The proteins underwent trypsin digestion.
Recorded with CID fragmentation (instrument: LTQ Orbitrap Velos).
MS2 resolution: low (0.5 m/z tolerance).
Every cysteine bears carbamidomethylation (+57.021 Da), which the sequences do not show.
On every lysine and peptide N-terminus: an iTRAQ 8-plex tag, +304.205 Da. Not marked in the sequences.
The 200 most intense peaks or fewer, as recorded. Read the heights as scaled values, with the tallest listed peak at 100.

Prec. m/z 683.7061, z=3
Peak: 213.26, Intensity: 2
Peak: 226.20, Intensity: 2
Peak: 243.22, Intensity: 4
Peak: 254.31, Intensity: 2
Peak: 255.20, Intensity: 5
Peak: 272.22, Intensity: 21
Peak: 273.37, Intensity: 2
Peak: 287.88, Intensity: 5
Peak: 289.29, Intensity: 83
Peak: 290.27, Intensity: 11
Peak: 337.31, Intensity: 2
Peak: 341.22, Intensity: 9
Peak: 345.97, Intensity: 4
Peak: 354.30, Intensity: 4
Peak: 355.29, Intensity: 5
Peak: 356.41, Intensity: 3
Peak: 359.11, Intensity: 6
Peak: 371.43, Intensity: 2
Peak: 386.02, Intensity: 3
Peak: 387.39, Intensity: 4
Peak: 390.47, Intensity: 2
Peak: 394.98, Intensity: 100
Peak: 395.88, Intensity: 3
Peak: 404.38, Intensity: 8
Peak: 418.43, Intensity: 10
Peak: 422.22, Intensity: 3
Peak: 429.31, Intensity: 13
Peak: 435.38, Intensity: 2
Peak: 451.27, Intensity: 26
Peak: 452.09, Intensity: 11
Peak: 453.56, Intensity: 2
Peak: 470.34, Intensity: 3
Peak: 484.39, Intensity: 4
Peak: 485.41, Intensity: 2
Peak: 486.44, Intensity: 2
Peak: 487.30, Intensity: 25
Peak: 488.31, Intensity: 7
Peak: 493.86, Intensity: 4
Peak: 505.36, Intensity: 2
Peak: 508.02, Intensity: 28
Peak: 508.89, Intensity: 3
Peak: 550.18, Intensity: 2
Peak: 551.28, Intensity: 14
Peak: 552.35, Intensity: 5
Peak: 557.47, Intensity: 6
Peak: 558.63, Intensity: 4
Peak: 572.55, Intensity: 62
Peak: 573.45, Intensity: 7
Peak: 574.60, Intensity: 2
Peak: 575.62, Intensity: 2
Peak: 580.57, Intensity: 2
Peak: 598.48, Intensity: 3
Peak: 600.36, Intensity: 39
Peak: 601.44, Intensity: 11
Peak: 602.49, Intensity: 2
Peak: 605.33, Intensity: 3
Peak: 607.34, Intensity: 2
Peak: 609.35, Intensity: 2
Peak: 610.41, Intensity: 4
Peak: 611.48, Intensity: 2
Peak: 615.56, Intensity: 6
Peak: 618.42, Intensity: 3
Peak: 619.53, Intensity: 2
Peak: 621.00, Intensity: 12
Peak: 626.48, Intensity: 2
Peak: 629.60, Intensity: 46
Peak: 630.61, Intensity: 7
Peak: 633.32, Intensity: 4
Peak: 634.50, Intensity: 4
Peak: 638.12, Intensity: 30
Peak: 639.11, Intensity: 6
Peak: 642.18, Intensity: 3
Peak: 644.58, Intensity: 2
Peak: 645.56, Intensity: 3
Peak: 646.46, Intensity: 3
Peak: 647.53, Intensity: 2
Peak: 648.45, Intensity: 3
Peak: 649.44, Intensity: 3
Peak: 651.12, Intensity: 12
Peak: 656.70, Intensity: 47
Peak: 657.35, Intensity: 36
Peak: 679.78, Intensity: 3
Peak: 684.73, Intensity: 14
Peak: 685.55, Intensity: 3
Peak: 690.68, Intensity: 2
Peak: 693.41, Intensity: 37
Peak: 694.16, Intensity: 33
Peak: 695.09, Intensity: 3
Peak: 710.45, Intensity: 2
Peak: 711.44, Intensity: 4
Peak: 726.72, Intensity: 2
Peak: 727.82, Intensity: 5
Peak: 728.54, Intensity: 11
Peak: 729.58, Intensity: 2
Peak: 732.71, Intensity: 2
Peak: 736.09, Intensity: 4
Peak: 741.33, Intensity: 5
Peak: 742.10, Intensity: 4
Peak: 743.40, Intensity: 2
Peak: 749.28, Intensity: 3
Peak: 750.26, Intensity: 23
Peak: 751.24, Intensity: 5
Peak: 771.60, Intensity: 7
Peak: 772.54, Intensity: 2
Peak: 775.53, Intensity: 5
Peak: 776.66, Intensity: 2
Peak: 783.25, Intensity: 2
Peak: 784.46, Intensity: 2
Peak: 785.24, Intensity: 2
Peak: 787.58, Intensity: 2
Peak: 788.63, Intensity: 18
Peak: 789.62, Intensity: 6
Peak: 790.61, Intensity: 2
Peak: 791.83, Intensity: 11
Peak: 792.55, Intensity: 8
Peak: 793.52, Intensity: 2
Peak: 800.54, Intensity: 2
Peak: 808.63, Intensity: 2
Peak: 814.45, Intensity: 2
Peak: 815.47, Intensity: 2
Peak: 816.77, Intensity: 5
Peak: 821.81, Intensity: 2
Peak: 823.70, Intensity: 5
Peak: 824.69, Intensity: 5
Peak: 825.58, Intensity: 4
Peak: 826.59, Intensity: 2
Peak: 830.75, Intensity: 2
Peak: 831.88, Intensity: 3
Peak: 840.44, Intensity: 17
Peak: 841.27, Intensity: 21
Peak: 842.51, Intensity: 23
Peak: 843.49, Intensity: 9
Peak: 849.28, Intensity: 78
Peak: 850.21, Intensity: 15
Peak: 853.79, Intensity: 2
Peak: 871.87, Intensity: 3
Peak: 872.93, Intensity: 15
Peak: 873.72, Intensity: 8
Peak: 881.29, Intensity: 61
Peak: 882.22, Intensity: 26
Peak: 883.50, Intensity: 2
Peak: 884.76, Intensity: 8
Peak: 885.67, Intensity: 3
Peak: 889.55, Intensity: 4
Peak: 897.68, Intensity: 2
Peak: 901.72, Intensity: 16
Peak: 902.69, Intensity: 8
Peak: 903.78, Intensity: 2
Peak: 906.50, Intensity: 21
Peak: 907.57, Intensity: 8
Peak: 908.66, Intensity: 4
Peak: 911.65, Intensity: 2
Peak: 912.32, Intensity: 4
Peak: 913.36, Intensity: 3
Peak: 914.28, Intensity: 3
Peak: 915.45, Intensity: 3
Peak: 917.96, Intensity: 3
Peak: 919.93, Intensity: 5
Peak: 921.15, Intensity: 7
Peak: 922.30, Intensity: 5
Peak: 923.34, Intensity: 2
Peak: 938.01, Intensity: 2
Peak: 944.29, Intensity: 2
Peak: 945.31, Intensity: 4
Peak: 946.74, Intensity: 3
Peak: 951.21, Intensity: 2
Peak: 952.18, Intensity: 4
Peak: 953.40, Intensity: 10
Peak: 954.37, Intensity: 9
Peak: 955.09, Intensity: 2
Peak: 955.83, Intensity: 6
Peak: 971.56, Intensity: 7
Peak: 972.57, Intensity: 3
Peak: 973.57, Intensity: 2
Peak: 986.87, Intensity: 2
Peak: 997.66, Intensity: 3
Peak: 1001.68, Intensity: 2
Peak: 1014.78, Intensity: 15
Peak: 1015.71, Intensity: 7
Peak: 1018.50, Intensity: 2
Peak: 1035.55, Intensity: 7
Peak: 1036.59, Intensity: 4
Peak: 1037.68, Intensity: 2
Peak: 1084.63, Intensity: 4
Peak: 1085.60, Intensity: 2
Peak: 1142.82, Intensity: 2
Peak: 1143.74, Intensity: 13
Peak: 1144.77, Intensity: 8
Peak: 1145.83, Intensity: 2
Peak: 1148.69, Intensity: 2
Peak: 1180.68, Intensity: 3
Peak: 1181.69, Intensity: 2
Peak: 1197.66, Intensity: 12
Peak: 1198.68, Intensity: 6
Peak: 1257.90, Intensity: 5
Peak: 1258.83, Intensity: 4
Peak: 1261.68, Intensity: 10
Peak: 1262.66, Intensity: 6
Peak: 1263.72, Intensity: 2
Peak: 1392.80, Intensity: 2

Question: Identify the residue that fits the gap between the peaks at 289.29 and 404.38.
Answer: The distance between the peaks is 115.09, which fits the residue mass of aspartate (D), 115.03.

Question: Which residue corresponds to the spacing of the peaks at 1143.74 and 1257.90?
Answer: They sit 114.16 apart, and that matches asparagine (N) (residue mass 114.04).

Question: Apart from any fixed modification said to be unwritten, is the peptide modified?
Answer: Yes, oxidation on M11.

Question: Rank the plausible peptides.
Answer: IRVDILENQLM[Oxidation]DNR
How sure: confident
Also possible: none found

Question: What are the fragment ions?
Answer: 289.29 = y2 | 404.38 = y3 | 551.28 = y4 | 792.55 = y6 | 906.50 = y7 | 1035.55 = y8 | 1148.69 = y9 | 1261.68 = y10 | 418.43 = b1 | 788.63 = b4 | 394.98 = b4++ | 901.72 = b5 | 1014.78 = b6 | 508.02 = b6++ | 1143.74 = b7 | 572.55 = b7++ | 1257.90 = b8 | 629.60 = b8++ | 693.41 = b9++ | 750.26 = b10++ | 881.29 = b12++ | 272.22 = y2-NH3 | 645.56 = a3 | 552.35 = y4 isotope | 789.62 = b4 isotope | 793.52 = y6 isotope | 902.69 = b5 isotope | 907.57 = y7 isotope | 1015.71 = b6 isotope | 1036.59 = y8 isotope | 1144.77 = b7 isotope | 1258.83 = b8 isotope | 1262.66 = y10 isotope